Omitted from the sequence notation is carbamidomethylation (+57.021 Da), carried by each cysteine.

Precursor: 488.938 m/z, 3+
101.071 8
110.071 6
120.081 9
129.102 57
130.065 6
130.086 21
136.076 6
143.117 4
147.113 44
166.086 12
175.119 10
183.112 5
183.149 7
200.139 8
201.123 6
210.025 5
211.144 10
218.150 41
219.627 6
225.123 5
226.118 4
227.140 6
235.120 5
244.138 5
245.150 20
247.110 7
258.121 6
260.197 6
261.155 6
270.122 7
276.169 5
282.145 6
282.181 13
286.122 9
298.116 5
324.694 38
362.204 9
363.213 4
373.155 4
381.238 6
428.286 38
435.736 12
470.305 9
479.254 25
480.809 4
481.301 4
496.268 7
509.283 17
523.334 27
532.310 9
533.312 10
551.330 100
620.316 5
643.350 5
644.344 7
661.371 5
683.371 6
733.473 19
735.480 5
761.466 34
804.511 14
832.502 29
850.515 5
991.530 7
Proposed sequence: VM[+15.9949]VKPGSIQPHQK, probability 75%; else other, probability 25%
Measured neutral mass: 1463.792 Da
Labelled peaks: 147.11 y1 +K | 509.28 y4 +PHQ | 991.53 y9 | 496.27 y9^2+ | 683.37 y12^2+ +M[+15.9949]VK | 247.11 b2 +VM[+15.9949] | 129.10 y1-H2O | 130.09 y1-NH3 | 620.32 y5-NH3 | 183.11 b2-CH4SO | 282.18 b3-CH4SO | 101.07 immonium Q | 110.07 immonium H

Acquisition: The sample was sourced from Mus musculus. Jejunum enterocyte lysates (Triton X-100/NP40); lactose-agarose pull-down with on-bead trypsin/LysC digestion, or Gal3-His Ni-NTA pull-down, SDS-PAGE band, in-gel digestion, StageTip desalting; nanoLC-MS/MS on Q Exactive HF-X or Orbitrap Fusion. Sample details: strain: C57BL/6; material: jejunum enterocytes. Protein cleavage by trypsin. Peptide fragmentation: HCD.